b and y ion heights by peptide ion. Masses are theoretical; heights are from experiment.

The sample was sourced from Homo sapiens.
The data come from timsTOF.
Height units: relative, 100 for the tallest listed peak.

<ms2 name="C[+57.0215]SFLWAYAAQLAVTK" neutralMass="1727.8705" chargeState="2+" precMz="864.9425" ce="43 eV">
<mz>248.070 347.229 395.138 418.266 508.222 531.350 659.409 694.302 730.446 765.339 801.483 928.402 964.546 999.439 1035.583 1070.476 1221.663</mz>
<abundance>48.2 47.5 64.7 46.0 100.0 64.0 59.7 55.4 38.1 14.4 57.6 64.0 63.3 18.0 66.9 34.5 55.4</abundance>
<assignment>"b2" "y3" "b3" "y4" "b4" "y5" "y6" "b5" "y7" "b6" "y8" "b7" "y9" "b8" "y10" "b9" "y11"</assignment>
</ms2>

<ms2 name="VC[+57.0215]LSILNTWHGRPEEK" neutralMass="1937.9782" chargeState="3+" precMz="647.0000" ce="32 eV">
<mz>260.106 627.305 683.847 715.373 740.389 783.905 800.433 840.447 852.432 920.462 1038.512 1253.602</mz>
<abundance>78.6 74.1 44.7 50.9 61.6 100.0 72.3 91.9 98.2 67.9 18.8 44.7</abundance>
<assignment>"b2" "y10²⁺" "y11²⁺" "y6" "y12²⁺" "y13²⁺" "b7" "y14²⁺" "y7" "y15²⁺" "y8" "y10"</assignment>
</ms2>

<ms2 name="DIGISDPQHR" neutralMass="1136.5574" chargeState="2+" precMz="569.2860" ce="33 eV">
<mz>286.140 399.224 537.289 652.316 739.348 852.432 909.454 963.453</mz>
<abundance>29.3 22.2 100.0 17.0 40.5 8.4 15.8 16.7</abundance>
<assignment>"b3" "b4" "y4" "y5" "y6" "y7" "y8" "b9"</assignment>
</ms2>

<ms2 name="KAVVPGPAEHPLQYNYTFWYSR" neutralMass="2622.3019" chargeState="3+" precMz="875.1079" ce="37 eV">
<mz>299.208 398.276 493.775 611.294 662.872 758.362 849.483 986.542 1022.473 1113.524 1136.516 1163.058 1212.592 1248.111 1299.579 1637.775</mz>
<abundance>37.9 100.0 45.1 8.5 50.3 62.1 45.8 28.8 13.1 45.8 43.8 63.4 63.4 50.3 24.2 18.3</abundance>
<assignment>"b3" "b4" "b10²⁺" "y4" "b13²⁺" "y5" "b9" "b10" "y7" "y18²⁺" "y8" "y19²⁺" "y20²⁺" "y21²⁺" "y9" "y12"</assignment>
</ms2>

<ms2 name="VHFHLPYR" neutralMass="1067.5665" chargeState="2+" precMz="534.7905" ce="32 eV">
<mz>237.135 384.203 435.235 521.262 548.319 634.346 685.378 832.446 894.462 969.505</mz>
<abundance>36.4 47.7 36.0 25.1 33.5 32.2 100.0 93.7 17.6 3.8</abundance>
<assignment>"b2" "b3" "y3" "b4" "y4" "b5" "y5" "y6" "b7" "y7"</assignment>
</ms2>

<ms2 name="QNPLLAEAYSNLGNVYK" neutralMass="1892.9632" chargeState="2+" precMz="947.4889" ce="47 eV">
<mz>243.109 310.176 340.162 409.245 453.246 523.287 566.330 580.309 637.367 766.409 807.436 837.446 894.468 1000.510 1057.531 1128.568 1257.611 1328.648 1441.732</mz>
<abundance>13.1 22.4 38.8 35.0 49.2 32.8 32.3 100.0 63.4 49.7 42.1 24.0 27.3 11.5 27.3 19.7 25.1 21.9 48.6</abundance>
<assignment>"b2" "y2" "b3" "y3" "b4" "y4" "b5" "y5" "b6" "b7" "y7" "b8" "y8" "b9" "y9" "y10" "y11" "y12" "y13"</assignment>
</ms2>

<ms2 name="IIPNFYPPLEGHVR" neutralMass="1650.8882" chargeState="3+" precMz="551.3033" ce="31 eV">
<mz>274.187 404.227 452.754 468.268 585.340 597.310 710.394 748.403 807.447 904.500 1067.563</mz>
<abundance>30.1 46.8 48.1 55.6 48.1 100.0 43.1 11.6 24.5 21.8 13.4</abundance>
<assignment>"y2" "y7²⁺" "y8²⁺" "y4" "b5" "y5" "y6" "b6" "y7" "y8" "y9"</assignment>
</ms2>

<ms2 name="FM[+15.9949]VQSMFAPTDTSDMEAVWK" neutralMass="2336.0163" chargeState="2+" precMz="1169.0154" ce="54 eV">
<mz>394.180 609.270 763.381 887.379 958.416 1181.514 1574.650</mz>
<abundance>40.0 30.0 65.4 100.0 26.1 35.4 6.9</abundance>
<assignment>"b3" "b5" "y6" "b7" "b8" "y10" "b14"</assignment>
</ms2>

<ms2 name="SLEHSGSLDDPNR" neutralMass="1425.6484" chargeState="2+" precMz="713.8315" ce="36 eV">
<mz>386.215 467.225 501.242 554.257 611.278 729.353 873.406 926.421 960.438 1041.448</mz>
<abundance>77.1 31.3 48.9 55.0 100.0 37.4 38.2 24.4 41.2 32.8</abundance>
<assignment>"y3" "b4" "y4" "b5" "b6" "y6" "y8" "b9" "y9" "b10"</assignment>
</ms2>

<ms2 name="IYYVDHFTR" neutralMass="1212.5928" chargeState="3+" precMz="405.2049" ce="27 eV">
<mz>338.164 387.698 423.235 469.230 560.294 675.321 774.389 937.453 938.441</mz>
<abundance>92.2 100.0 67.2 38.3 7.0 88.3 28.1 57.8 31.2</abundance>
<assignment>"y5²⁺" "y6²⁺" "y3" "y7²⁺" "y4" "y5" "y6" "y7" "b7"</assignment>
</ms2>

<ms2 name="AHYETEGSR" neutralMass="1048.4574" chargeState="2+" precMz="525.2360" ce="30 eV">
<mz>262.151 319.172 372.167 448.215 501.209 549.263 678.305 841.369 875.353 978.428</mz>
<abundance>50.7 43.1 12.4 28.9 24.9 28.9 87.5 100.0 18.2 13.8</abundance>
<assignment>"y2" "y3" "b3" "y4" "b4" "y5" "y6" "y7" "b8" "y8"</assignment>
</ms2>

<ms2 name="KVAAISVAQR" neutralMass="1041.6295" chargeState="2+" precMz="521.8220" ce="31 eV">
<mz>473.283 483.329 560.315 570.361 669.429 673.399 744.436 815.473 914.542</mz>
<abundance>36.5 59.8 84.3 40.3 35.2 41.5 62.9 100.0 76.1</abundance>
<assignment>"y4" "b5" "y5" "b6" "b7" "y6" "y7" "y8" "y9"</assignment>
</ms2>

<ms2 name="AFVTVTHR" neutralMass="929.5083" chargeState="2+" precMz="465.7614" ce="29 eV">
<mz>219.113 312.178 413.226 512.294 613.342 712.410 859.478</mz>
<abundance>45.6 68.4 64.0 65.4 100.0 39.0 30.2</abundance>
<assignment>"b2" "y2" "y3" "y4" "y5" "y6" "y7"</assignment>
</ms2>

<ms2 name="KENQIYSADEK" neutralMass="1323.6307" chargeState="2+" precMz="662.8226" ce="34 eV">
<mz>500.246 549.251 613.330 712.315 776.394 825.399 1049.490 1067.500 1178.532</mz>
<abundance>82.1 95.8 50.5 64.2 49.5 66.3 100.0 24.2 56.8</abundance>
<assignment>"b4" "y5" "b5" "y6" "b6" "y7" "b9" "y9" "b10"</assignment>
</ms2>